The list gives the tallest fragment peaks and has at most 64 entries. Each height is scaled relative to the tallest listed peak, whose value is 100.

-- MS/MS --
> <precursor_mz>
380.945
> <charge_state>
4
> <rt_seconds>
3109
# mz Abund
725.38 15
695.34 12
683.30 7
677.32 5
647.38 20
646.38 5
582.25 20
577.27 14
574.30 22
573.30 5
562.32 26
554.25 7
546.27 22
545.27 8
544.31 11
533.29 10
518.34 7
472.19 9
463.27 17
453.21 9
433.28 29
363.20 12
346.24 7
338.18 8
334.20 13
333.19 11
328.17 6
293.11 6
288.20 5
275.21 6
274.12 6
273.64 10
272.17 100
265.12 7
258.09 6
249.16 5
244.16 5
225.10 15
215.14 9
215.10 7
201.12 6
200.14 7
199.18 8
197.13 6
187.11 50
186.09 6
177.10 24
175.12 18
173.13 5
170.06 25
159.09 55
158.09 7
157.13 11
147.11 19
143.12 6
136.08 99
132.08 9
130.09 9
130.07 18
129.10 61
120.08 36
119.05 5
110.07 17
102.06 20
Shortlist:
1) TSHIDELYESAKK (very strong, 99%)
Share of listed intensity explained: 34%
Bond coverage: 8 of 12
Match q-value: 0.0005
From protein: Glutaminase kidney isoform, mitochondrial (GLS, O94925)
Location: 228-240
Protein's organism: Homo sapiens
Measured neutral mass: 1519.751 Da
Fragment assignments:
102.06: imm E
110.07: imm H
129.10: y1-H2O
130.09: y1-NH3
136.08: imm Y
147.11: y1
275.21: y2
338.18: int. SHI
346.24: y3
363.20: y6 2+
433.28: y4
453.21: int. SHID
544.31: y5-H2O
554.25: b5
562.32: y5
683.30: b6
725.38: y6

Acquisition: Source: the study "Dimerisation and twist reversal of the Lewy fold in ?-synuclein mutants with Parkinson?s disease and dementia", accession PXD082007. The sample is from Homo sapiens. Experimental condition: material: brain; extract: sarkosyl-insoluble fraction; clinical group: Parkinson's disease; method: label-free LC-MS/MS, Q Exactive Plus. Protein cleavage by trypsin. The data were collected using HCD fragmentation.